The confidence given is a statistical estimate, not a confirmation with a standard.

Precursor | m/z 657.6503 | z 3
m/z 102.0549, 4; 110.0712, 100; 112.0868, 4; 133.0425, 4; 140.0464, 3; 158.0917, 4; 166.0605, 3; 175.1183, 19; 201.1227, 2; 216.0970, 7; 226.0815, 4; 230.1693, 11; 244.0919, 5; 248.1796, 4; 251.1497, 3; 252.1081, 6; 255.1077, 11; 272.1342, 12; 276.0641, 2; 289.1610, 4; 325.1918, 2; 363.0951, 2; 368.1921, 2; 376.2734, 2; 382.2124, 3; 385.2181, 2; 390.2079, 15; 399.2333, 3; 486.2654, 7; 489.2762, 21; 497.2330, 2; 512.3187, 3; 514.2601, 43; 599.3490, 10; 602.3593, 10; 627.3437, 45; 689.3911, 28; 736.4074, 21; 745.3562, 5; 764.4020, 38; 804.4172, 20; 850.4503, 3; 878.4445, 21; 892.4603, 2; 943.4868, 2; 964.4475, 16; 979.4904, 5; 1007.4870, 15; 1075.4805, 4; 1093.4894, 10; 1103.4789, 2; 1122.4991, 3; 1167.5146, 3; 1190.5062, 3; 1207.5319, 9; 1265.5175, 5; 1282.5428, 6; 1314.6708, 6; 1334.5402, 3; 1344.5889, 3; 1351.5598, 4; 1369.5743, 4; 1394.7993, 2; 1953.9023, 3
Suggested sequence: DRLEIHNEC(cam)DSLVTNR
Reliability: almost certain
Modifications: carbamidomethylation on C9 | Elemental formula: C79H131N27O30S | Theoretical neutral mass: 1969.9276 Da | Backbone bonds with an ion: 14 of 15 | Taxon: Nematostella vectensis | Observed mass: 1969.929 Da
Interpreted peaks:
ion	m/z
y_1	175.1183
y_2	289.1610
y_3	390.2079
y_4	489.2762
y_5	602.3593
y_6	689.3911
y_7	804.4172
y_8	964.4475
y_9	1093.4894
y_10	1207.5319
y_11	1344.5889
b_2	272.1342
b_3	385.2181
b_4	514.2601
b_5	627.3437
b_6	764.4020
b_7	878.4445
b_8	1007.4870
b_9	1167.5146
b_10	1282.5428
b_11	1369.5743
y_1-NH3	158.0917
y_9-H2O	1075.4805
y_10-NH3	1190.5062
b_2-NH3	255.1077
b_3-NH3	368.1921
b_4-NH3	497.2330
b_10-NH3	1265.5175
b_11-H2O	1351.5598
a_4	486.2654
a_5	599.3490
a_6	736.4074
a_7	850.4503
a_8	979.4904
internal SL	201.1227
internal TN	216.0970
internal NE-H2O	226.0815
internal NE	244.0919
internal IH	251.1497
internal HN	252.1081
internal C(cam)D	276.0641
internal C(cam)DS	363.0951
internal RLE	399.2333
internal RLEI	512.3187
imm. E	102.0549
imm. H	110.0712
imm. R-NH3	112.0868
imm. C(cam)	133.0425

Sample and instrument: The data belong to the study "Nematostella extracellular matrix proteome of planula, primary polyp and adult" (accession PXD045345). In terms of species, the sample is from Nematostella vectensis. Conditions of this sample: material: decellularized mesoglea (extracellular matrix). Protease for the digest: trypsin. The mass spectrometer was Q Exactive.